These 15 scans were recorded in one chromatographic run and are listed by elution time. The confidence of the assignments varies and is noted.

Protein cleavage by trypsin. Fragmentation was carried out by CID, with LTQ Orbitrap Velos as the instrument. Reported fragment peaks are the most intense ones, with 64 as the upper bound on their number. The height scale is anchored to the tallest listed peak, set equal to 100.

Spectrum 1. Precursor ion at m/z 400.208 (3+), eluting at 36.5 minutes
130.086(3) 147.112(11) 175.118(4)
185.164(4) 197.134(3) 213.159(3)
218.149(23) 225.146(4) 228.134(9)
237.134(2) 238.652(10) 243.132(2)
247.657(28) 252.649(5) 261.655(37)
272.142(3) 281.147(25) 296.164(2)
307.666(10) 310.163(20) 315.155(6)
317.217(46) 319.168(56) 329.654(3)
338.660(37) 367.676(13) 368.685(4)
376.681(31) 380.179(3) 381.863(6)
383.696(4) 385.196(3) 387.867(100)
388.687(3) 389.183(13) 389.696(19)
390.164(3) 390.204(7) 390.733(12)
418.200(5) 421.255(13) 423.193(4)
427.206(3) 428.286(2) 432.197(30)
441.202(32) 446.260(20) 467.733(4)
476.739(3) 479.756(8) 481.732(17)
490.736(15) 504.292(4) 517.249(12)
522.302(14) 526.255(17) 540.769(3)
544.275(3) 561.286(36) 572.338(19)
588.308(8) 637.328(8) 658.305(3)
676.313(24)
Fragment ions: y1 147.112, y2 218.149, y3 317.217, y4 446.260, y5 561.286, y5++ 281.147, y6 676.313, y6++ 338.660, y7++ 389.183, b2 237.134, b4 421.255, b5 522.302, b5++ 261.655, b6 637.328, b6++ 319.168, b7++ 376.681, b8++ 441.202, b9++ 490.736, b10++ 526.255, y1-NH3 130.086, y5-H2O++ 272.142, y6-H2O 658.305, y6-H2O++ 329.654, y7-H2O++ 380.179, y10-H2O++ 540.769, b5-H2O 504.292, b5-H2O++ 252.649, b6-H2O++ 310.163, b7-H2O++ 367.676, b8-H2O++ 432.197, b9-H2O++ 481.732, b10-H2O++ 517.249
Proposed sequence: VHALTDDEVAK with an M+1 precursor (0.99)
Explained intensity: 66% | Cleavages seen: 8 of 10 | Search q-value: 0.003

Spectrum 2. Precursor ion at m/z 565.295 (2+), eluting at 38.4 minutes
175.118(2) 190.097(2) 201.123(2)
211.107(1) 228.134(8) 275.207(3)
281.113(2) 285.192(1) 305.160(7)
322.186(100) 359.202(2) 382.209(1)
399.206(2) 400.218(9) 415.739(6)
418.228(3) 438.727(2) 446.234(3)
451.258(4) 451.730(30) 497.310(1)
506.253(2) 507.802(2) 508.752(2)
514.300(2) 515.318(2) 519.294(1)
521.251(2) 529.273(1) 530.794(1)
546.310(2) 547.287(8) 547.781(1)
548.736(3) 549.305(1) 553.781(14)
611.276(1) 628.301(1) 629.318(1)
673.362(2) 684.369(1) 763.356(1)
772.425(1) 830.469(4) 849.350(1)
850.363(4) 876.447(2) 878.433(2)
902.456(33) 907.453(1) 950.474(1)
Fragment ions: none made
Proposed sequence: unassigned

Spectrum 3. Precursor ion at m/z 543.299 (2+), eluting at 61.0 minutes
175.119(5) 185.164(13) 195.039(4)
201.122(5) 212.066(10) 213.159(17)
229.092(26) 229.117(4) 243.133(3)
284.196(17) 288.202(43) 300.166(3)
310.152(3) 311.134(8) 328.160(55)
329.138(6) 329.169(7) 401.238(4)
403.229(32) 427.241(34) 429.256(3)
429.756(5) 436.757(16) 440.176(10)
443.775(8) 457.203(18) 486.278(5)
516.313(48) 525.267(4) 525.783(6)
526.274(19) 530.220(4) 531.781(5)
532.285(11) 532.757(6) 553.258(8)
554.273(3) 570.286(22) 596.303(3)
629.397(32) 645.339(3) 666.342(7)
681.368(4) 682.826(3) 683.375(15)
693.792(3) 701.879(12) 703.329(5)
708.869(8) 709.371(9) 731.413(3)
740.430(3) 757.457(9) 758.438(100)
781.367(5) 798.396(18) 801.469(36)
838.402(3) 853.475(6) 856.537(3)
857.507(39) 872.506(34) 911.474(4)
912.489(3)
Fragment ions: y1 175.119, y2 288.202, y3 403.229, y4 516.313, y5 629.397, y6 758.438, y7 857.507, y7++ 429.256, y8++ 486.278, b2 229.092, b3 328.160, b4 457.203, b5 570.286, b6 683.375, b7 798.396, b8 911.474, y6-H2O 740.430, b2-NH3 212.066, b3-H2O 310.152, b3-NH3 311.134, b4-NH3 440.176, b5-NH3 553.258, b6-NH3 666.342, b7-NH3 781.367, a3 300.166, internal-VQ[Deamidated]-CO 201.122, internal-VQ[Deamidated] 229.117, internal-Q[Deamidated]I 243.133
Proposed sequence: NNVQ[Deamidated]IIDIR (0.99)
Explained intensity: 62% | Cleavages seen: 8 of 8 | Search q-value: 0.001

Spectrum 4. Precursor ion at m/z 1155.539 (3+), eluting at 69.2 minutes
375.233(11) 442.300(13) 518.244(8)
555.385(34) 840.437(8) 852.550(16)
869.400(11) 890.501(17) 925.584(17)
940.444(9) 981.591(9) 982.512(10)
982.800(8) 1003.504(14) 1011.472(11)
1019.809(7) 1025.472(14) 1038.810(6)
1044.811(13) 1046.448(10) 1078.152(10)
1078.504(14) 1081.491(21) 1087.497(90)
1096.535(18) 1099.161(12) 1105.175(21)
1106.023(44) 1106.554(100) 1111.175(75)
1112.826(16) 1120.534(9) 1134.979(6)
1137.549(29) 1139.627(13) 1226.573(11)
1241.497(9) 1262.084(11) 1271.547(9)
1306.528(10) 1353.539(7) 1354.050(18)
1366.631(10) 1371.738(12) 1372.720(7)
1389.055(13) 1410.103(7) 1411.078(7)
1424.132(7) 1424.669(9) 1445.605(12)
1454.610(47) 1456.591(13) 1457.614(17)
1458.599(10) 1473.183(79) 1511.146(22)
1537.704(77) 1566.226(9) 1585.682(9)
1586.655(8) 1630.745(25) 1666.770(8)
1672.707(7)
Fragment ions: y5 518.244, y8 869.400, y9 940.444, y10 1011.472, y12 1271.547, y14 1457.614, y16 1585.682, y17 1672.707, y22++ 1046.448, y26++ 1241.497, y30++ 1454.610, y31++ 1511.146, b4 442.300, b5 555.385, b8 852.550, b9 981.591, b13 1371.738, b21++ 1003.504, b23++ 1096.535, b25++ 1226.573, b26++ 1262.084, b30++ 1473.183, b31++ 1537.704, b32++ 1566.226, b33++ 1630.745, y30-H2O++ 1445.605
Proposed sequence: KTLVLPTVESSSESTSGSSGAGEEMAAHDVEGEAI with an M+2 precursor (0.90)
Explained intensity: 42% | Cleavages seen: 16 of 34 | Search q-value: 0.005

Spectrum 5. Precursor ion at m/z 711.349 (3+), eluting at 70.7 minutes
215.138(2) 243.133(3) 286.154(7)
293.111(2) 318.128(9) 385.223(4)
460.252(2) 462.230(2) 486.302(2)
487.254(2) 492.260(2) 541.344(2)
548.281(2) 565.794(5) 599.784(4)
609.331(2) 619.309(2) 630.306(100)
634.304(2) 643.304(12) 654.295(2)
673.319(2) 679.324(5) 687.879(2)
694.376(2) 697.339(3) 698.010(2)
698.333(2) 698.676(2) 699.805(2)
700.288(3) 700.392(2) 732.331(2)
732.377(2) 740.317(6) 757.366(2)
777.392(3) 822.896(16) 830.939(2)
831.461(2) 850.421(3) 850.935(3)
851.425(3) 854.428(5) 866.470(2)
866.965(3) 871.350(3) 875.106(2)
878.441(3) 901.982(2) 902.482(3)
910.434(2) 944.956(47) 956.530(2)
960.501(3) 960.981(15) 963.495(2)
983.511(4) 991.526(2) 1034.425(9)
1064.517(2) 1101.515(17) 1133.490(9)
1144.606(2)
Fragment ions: none made
Proposed sequence: unassigned

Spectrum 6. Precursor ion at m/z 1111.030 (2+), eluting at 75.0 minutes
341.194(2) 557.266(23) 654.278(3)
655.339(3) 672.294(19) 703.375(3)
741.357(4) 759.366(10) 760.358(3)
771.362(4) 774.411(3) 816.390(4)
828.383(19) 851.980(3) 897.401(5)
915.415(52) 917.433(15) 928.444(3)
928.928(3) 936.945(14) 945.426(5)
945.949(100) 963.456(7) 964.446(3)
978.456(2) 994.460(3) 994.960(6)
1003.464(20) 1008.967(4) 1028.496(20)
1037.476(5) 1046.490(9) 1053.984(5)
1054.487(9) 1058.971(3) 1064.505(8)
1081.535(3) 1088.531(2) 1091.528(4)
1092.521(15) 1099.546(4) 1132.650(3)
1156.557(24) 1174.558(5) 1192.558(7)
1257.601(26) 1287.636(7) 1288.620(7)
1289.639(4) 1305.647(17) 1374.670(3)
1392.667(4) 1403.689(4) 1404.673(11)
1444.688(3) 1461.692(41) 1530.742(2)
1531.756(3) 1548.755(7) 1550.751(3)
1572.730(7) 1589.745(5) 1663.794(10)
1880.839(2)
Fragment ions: y3 341.194, y5 557.266, y6 672.294, y7 771.362, y8 828.383, y9 915.415, y10 1028.496, y11 1099.546, y12 1156.557, y13 1257.601, y14 1404.673, y15 1461.692, y16 1589.745, y18++ 917.433, y19++ 945.949, y20++ 1003.464, y21++ 1053.984, b7 759.366, b8 816.390, b9 963.456, b10 1064.505, b12 1192.558, b13 1305.647, b14 1392.667, b16 1548.755, b17 1663.794, b20++ 1008.967, b21++ 1037.476, y6-H2O 654.278, y9-H2O 897.401, y11-H2O 1081.535, y16-NH3 1572.730, y19-H2O++ 936.945, y20-H2O++ 994.460, y20-NH3++ 994.960, b7-H2O 741.357, b10-H2O 1046.490, b12-H2O 1174.558, b13-H2O 1287.636, b13-NH3 1288.620, b14-H2O 1374.670, b16-H2O 1530.742, y21++ M+1 1054.487, b16-H2O M+1 1531.756
Proposed sequence: ITDGPFQGFTGAISGVDSEHGK with an M+1 precursor (0.99)
Explained intensity: 89% | Cleavages seen: 19 of 21 | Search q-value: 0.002

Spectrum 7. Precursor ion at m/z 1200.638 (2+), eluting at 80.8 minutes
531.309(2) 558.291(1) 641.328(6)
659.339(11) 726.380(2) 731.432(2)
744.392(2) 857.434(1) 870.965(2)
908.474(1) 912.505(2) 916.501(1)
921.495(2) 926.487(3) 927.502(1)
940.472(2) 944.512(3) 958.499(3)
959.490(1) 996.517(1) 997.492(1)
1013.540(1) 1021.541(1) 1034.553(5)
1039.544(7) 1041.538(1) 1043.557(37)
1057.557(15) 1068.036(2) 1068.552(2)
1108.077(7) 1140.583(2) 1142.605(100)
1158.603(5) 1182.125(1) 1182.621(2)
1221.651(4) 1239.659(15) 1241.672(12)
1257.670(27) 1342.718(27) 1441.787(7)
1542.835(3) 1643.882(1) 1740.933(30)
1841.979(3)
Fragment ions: y5 531.309, y7 731.432, y9 916.501, y11 1142.605, y12 1241.672, y13 1342.718, y14 1441.787, y15 1542.835, y16 1643.882, y17 1740.933, y17++ 870.965, y18 1841.979, y18++ 921.495, y20++ 1043.557, y21++ 1108.077, b5 558.291, b6 659.339, b8 857.434, b10 1057.557, b11 1158.603, b12 1257.670, y20-H2O++ 1034.553, b6-H2O 641.328, b9-H2O 940.472, b10-H2O 1039.544, b11-H2O 1140.583, b12-H2O 1239.659
Proposed sequence: LAEPFTPTTVTVPENASILEAAK with an M+1 precursor (0.99)
Explained intensity: 91% | Cleavages seen: 13 of 22 | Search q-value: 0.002

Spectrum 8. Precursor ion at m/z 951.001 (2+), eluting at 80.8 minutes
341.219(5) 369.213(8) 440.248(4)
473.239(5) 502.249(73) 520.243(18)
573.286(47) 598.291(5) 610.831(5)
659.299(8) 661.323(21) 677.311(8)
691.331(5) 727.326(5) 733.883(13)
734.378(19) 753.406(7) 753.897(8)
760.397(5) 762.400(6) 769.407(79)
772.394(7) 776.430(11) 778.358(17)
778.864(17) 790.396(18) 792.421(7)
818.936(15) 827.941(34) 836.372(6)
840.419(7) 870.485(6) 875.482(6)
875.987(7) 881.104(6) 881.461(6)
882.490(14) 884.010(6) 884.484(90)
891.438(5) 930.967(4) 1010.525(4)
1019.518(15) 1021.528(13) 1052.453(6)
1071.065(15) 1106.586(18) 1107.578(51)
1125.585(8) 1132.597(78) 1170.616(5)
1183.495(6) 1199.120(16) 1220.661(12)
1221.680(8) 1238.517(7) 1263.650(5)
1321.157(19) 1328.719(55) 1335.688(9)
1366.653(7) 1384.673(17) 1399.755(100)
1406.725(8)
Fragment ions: y5 502.249, y6 573.286, y8 769.407, y9 882.490, y12 1125.585, b7 776.430, b10 1019.518, b11 1132.597, b13 1328.719, b14 1399.755, b16++ 792.421, b17++ 827.941, b18++ 884.484, b17-H2O++ 818.936, b18-H2O++ 875.482, internal-LLGG 341.219, internal-PSAI 369.213, b18-H2O++ M+1 875.987
Proposed sequence: ISHPDLLGGELPVAPSAID (0.90)
Explained intensity: 58% | Cleavages seen: 8 of 18 | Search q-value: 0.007

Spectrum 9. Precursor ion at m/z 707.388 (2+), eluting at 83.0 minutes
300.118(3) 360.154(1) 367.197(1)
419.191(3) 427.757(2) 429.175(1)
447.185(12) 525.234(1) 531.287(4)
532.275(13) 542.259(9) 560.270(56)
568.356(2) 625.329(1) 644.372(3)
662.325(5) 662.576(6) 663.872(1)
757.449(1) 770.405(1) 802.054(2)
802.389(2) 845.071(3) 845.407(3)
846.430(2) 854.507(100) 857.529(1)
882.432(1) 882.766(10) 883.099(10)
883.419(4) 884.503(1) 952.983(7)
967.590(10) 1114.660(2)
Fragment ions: y4 531.287, y5 644.372, y6 757.449, y7 854.507, y7++ 427.757, y8 967.590, y9 1114.660, y11++ 663.872, b3 300.118, b4 447.185, b5 560.270, b7 770.405, b4-H2O 429.175, b5-H2O 542.259, a4 419.191, a5 532.275, internal-PDF 360.154
Proposed sequence: SPDFIPIIQQ[Deamidated]VR (0.50) or SPDFIPIIQ[Deamidated]QVR (0.45)
Positional isomers that this scan does not fully resolve.

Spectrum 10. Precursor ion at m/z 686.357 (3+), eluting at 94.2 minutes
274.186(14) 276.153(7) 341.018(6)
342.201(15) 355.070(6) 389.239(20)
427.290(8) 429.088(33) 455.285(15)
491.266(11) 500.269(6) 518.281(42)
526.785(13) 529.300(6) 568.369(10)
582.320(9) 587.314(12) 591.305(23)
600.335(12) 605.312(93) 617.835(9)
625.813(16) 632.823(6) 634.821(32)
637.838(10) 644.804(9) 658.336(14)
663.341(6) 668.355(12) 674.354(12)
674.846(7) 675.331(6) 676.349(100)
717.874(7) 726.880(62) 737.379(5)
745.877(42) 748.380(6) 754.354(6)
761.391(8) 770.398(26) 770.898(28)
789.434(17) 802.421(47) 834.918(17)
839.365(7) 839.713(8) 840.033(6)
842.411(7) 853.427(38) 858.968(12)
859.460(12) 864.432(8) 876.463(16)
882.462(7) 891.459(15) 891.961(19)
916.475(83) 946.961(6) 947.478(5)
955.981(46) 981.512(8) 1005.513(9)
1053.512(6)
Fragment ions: y2 276.153, y3 389.239, y4 518.281, y5 605.312, y6 676.349, y7 789.434, y8 876.463, y9 1005.513, b8 882.462, b9++ 491.266, b10++ 526.785, b11++ 591.305, b12++ 634.821, b14++ 726.880, b15++ 770.398, b16++ 834.918, b17++ 891.459, b18++ 955.981, y4-H2O 500.269, y6-H2O 658.336, b12-H2O++ 625.813, b14-H2O++ 717.874, b15-H2O++ 761.391, internal-Q[Deamidated]LV 342.201, b15++ M+1 770.898, b17++ M+1 891.961
Proposed sequence: KPEVDAQ[Deamidated]LVAESIASQ[Deamidated]LEK (0.90)
Explained intensity: 56% | Cleavages seen: 11 of 18 | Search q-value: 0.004

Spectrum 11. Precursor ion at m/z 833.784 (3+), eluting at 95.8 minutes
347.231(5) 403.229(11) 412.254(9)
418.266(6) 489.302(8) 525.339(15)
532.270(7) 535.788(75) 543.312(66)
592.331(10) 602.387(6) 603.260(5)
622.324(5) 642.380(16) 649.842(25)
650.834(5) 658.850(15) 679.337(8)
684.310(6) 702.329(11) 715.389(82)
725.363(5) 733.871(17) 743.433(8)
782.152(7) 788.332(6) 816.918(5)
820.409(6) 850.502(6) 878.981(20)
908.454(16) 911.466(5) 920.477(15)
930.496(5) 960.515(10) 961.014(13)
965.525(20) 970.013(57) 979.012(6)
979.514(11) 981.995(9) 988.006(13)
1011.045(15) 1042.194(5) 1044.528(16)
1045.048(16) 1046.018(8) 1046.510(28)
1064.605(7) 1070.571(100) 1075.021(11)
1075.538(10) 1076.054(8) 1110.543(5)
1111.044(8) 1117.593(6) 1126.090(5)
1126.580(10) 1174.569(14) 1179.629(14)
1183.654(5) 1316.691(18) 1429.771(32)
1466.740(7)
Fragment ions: y5 543.312, y6 642.380, y7 743.433, y10 1070.571, y10++ 535.788, y11 1183.654, y11++ 592.331, y18++ 988.006, b5 412.254, b6 525.339, b13 1316.691, b14 1429.771
Proposed sequence: AAGLVLPYAEVTMIPQ[Deamidated]TTVPLEGK (0.85)
Explained intensity: 36% | Cleavages seen: 7 of 23 | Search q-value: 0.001

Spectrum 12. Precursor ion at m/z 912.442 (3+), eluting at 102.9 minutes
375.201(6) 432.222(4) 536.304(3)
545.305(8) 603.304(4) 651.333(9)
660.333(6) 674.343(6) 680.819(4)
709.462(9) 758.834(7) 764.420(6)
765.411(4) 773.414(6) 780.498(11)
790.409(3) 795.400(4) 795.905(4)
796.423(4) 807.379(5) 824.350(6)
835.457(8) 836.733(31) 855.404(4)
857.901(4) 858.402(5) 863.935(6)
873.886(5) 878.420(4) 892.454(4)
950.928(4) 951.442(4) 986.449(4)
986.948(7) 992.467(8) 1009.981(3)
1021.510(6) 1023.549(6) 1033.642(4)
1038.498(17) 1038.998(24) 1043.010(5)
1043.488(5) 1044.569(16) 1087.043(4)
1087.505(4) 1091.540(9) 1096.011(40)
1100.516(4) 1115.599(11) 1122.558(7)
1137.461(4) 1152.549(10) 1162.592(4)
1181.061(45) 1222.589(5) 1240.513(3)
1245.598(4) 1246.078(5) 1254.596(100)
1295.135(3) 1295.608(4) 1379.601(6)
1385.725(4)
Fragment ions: y4 536.304, y5 651.333, y6 764.420, y7 835.457, y9 1021.510, y10 1122.558, y14++ 795.400, y15++ 863.935, y17++ 1009.981, y18++ 1038.498, y19++ 1096.011, y20++ 1152.549, y21++ 1181.061, y22++ 1254.596, y22+++ 836.733, b3 375.201, b4 432.222, b5 545.305, b6 660.333, b14++ 807.379, b15++ 857.901, b17++ 950.928, b18++ 986.449, b19++ 1043.010, b20++ 1100.516, y12-NH3++ 674.343, y19-NH3++ 1087.505, y22-H2O++ 1245.598, y22-NH3++ 1246.078, y14++ M+1 795.905, b15++ M+1 858.402, b18++ M+1 986.948, y18++ M+1 1038.998
Proposed sequence: NIFGIDGYEHPQELTN[Deamidated]AALDFIEK (0.95)
Explained intensity: 70% | Cleavages seen: 14 of 23 | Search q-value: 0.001

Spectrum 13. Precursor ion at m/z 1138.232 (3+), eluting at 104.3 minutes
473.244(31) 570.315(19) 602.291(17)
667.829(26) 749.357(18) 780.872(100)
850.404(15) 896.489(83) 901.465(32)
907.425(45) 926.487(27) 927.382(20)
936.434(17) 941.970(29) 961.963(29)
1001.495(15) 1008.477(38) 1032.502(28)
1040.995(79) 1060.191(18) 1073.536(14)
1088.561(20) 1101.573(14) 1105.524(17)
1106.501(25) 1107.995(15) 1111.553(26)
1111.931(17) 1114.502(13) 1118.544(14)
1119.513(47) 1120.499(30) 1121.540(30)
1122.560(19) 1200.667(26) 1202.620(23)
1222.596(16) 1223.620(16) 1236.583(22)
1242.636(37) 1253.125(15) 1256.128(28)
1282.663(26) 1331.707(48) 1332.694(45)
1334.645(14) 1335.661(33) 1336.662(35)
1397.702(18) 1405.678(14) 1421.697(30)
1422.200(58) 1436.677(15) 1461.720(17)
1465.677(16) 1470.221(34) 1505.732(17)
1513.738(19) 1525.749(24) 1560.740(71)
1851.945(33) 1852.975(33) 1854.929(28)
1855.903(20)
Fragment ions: y4 473.244, y5 602.291, y6 749.357, y7 850.404, y8 907.425, y9 1008.477, y11 1236.583, y16 1855.903, y18++ 1040.995, y19++ 1106.501, b10 1200.667, b11 1331.707, b18++ 1088.561, b20++ 1202.620, b21++ 1253.125, b24++ 1405.678, b25++ 1470.221, b26++ 1513.738, y10-H2O 1119.513, y10-NH3 1120.499, y14-NH3 1560.740, y14-NH3++ 780.872, y18-NH3++ 1032.502, y23-H2O++ 1334.645, b25-NH3++ 1461.720
Proposed sequence: IQINKEFVDIMPQDYLDLVETGTFESPNR with an M+1 precursor (0.90)
Explained intensity: 45% | Cleavages seen: 11 of 28 | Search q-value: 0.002

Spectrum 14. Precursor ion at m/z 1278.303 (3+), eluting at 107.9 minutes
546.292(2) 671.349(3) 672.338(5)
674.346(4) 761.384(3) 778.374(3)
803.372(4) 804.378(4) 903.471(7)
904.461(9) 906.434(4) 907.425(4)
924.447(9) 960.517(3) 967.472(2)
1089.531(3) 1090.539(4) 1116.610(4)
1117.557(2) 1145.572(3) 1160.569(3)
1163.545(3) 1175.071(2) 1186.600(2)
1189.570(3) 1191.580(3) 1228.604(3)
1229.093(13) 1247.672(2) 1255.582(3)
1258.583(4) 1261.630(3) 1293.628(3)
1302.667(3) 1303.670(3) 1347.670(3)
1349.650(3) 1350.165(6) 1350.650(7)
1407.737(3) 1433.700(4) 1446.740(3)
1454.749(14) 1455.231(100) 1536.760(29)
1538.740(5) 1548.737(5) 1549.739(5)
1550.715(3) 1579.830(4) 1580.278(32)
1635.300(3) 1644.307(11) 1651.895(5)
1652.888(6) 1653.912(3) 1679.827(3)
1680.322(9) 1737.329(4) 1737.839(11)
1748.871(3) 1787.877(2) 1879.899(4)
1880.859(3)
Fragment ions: y23++ 1229.093, y24++ 1293.628, y25++ 1350.165, y27++ 1455.231, y28++ 1536.760, y29++ 1580.278, y30++ 1644.307, y31++ 1679.827, y32++ 1737.329, b5 546.292, b6 674.346, b7 761.384, b8 924.447, b11 1247.672, y22-H2O++ 1191.580, y30-H2O++ 1635.300, b8-H2O 906.434, b8-NH3 907.425, b10-NH3 1117.557, y31++ M+1 1680.322, y32++ M+1 1737.839
Proposed sequence: LFVDAQSYPLLEGAEVDYVENLYGSGFAIKN[Deamidated]PNAK (0.25) or LFVDAQSYPLLEGAEVDYVENLYGSGFAIKNPN[Deamidated]AK (0.25) or LFVDAQSYPLLEGAEVDYVEN[Deamidated]LYGSGFAIKNPNAK (0.25)
Positional isomers that this scan does not fully resolve.

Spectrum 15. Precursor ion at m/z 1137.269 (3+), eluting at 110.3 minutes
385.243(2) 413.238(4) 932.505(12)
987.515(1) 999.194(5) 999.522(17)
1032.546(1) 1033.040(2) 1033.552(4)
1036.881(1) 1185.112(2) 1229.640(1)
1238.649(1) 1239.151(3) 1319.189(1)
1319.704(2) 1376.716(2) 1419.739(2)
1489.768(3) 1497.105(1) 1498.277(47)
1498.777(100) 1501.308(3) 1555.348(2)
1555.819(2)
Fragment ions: y8 932.505, y9 1033.552, y13 1419.739, y25++ 1319.189, y28++ 1498.277, y29+++ 1036.881, b4 413.238, b24++ 1238.649, y28-NH3++ 1489.768, b24-H2O++ 1229.640, a4 385.243, b24++ M+1 1239.151, y28++ M+1 1498.777
Proposed sequence: ADLIPFNGLVYAESLKGSIGDLTTPPYDIISK with an M+2 precursor (0.45) or ADLIPFN[Deamidated]GLVYAESLKGSIGDLTTPPYDIISK with an M+1 precursor (0.10)
Either deamidation, or the instrument picked a heavier isotope.